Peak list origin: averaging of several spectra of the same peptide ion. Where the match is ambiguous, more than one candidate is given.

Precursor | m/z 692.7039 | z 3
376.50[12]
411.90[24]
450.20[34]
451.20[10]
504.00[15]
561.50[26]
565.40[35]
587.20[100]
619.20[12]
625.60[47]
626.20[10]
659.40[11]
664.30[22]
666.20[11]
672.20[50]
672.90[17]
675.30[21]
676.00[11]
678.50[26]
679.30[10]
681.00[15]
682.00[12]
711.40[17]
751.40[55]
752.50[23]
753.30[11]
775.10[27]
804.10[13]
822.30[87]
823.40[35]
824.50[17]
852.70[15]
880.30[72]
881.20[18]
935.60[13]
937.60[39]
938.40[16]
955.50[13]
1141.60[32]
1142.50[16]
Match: TTDPLKALDDAIASVDKFR
How sure: very high
Not ruled out: none close
Mods: none
Chemical formula: C91H150N24O31
Monoisotopic mass: 2075.0899 Da
Share of listed intensity explained: 72%
From protein: Flagellin (fliC, P04949)
Position in protein: 407-425
Order taken from the database: P4-L5, K6-A7, L8-D9, K17-R19
Explained peaks: y6++ = 376.50 | y7++ or b8-H2O++ = 411.90 | y3 = 450.20 | y3 iso1 = 451.20 | y9++ = 504.00 | y10++ = 561.50 | y4 = 565.40 | y16+++ = 587.20 | y17+++ = 625.60 | y5 = 664.30 | y12++ = 675.30 | y6 = 751.40 | y6 iso1 = 752.50 | y14++ = 775.10 | y7 = 822.30 | y7 iso1 = 823.40 | y16++ = 880.30 | y8 = 935.60 | y17++ = 937.60 | b9 = 955.50 | b11 = 1141.60 | b11 iso1 = 1142.50

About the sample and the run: The sample was sourced from Escherichia coli. Method used for fragmentation: CID. Low-resolution MS/MS; allow 0.5 m/z on fragment masses.